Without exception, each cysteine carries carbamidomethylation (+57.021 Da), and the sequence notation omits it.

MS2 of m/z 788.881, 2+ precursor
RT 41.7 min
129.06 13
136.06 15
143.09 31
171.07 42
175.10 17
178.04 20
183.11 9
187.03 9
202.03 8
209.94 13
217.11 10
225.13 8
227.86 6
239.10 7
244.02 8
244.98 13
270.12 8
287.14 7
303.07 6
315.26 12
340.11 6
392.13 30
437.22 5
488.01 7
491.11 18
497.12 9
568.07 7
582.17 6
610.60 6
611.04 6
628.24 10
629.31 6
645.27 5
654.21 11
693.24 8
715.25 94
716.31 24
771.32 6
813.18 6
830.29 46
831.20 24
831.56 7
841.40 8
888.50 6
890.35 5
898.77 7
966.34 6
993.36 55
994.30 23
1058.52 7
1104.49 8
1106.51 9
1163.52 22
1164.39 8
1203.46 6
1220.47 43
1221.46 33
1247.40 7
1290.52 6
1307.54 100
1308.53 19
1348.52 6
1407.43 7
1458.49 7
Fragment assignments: 1307.54 [y12]; 715.25 [y6]; 993.36 [y8]; 830.29 [y7]; 1220.47 [y11]; 171.07 [b2]; 1221.46 [y11 iso1]; 143.09 [a2]; 392.13 [y3]; 716.31 [y6 iso1]; 831.20 [y7 iso1]; 994.30 [y8 iso1]; 1163.52 [y10]; 1308.53 [y12 iso1]; 491.11 [y4]; 175.10 [y1]; 136.06 [imm Y]; 654.21 [y12 2+]; 628.24 [y5]; 1106.51 [y9]; 497.12 [y8 2+]; 270.12 [b3]; 1164.39 [y10 iso1]; 1058.52 [a11]; 1290.52 [y12-NH3]; 813.18 [y7-NH3]; 582.17 [y10 2+]; 340.11 [b4-NH3]; 1203.46 [y11-NH3]; 645.27 [y12-H2O 2+]
Candidate: GLVSGGLYDSHVGCR
Probability: 99%
Not ruled out: none close
Formula: C66H105N21O22S; Monoisotopic mass: 1575.7464 Da; Share of listed intensity explained: 73%; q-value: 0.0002; Observed mass: 1575.747 Da; Order not shown by the fragments: G1-L2, G13-C14

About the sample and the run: Proteolysis: trypsin. MS/MS fragmentation: HCD. Fragment tolerance: 0.5 m/z.